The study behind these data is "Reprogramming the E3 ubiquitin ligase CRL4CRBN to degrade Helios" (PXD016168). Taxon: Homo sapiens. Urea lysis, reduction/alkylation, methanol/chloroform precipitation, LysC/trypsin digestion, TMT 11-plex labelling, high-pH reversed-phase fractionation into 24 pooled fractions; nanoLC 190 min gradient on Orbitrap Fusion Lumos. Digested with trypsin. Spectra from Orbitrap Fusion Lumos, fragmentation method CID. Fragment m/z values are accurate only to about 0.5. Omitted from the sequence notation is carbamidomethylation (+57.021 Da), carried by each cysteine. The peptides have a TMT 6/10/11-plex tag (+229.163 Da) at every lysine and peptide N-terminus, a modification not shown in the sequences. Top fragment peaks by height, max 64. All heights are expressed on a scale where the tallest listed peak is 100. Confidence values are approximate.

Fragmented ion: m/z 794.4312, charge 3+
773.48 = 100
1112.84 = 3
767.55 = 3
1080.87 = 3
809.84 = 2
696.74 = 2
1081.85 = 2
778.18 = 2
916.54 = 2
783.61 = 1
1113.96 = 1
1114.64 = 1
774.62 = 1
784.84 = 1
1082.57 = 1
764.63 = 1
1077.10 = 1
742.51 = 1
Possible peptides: {"SGTGIAAMSVMRPEQIM(ox)K": "45%", "SGTGIAAM(ox)SVMRPEQIMK": "5%", "SGTGIAAMSVM(ox)RPEQIMK": "5%"}
These differ only in where the modification sits.
Measured neutral mass: 2380.272 Da
Annotated peaks, assuming the first: b14^2+ at 809.84